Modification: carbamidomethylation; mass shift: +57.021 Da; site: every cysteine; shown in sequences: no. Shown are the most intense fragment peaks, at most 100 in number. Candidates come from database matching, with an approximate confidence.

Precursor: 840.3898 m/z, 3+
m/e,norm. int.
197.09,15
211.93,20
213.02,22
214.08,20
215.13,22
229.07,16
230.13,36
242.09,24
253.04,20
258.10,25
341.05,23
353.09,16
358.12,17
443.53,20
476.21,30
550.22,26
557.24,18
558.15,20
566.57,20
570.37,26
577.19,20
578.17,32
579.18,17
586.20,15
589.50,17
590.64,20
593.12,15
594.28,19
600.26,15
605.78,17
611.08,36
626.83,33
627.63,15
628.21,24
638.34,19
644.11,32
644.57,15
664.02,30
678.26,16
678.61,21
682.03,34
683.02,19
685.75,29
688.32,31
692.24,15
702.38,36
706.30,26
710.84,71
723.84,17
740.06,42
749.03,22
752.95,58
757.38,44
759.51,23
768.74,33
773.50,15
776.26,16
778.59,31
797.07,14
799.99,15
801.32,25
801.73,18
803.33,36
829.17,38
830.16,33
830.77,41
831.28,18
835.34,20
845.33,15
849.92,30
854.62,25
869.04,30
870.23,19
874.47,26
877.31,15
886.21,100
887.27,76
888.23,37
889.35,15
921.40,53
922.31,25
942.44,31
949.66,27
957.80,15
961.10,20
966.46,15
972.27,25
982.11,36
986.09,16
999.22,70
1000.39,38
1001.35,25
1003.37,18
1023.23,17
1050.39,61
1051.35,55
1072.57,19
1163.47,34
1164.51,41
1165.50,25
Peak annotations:
m/z 253.04: b2
m/z 443.53: b8 2+
m/z 476.21: y4
m/z 577.19: y5
m/z 593.12: b5-H2O
m/z 605.78: b11-H2O 2+
m/z 611.08: b5
m/z 678.61: b12 2+
m/z 706.30: y6
m/z 799.99: b14 2+
m/z 829.17: b7
m/z 886.21: b8
m/z 921.40: y8
m/z 922.31: y8 iso1
m/z 972.27: b17 2+
m/z 999.22: b9
m/z 1000.39: b9 iso1
m/z 1050.39: y9
m/z 1163.47: y10
ID: DHNEDAFGIQTQIESQETSIEK
Estimated probability: 0.99
Modified residues: none | Calculated mass: 2518.1460 Da | Mass error: +0.6 ppm | Protein: Protein serine/threonine phosphatase (Tery_0619, Q118L2) | Protein positions: 478-499 | Protein's organism: Trichodesmium erythraeum | Measured neutral mass: 2518.148 Da

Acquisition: Sample species: Trichodesmium erythraeum IMS101. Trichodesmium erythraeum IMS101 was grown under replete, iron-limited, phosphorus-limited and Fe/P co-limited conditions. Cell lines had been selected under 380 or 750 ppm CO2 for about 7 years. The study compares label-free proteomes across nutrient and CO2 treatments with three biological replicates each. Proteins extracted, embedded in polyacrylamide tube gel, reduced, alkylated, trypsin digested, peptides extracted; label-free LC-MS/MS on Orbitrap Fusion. The sample: strain: IMS101. Protease used: trypsin. Measurements were performed with Orbitrap Fusion as the instrument. Fragment m/z values are accurate only to about 0.5.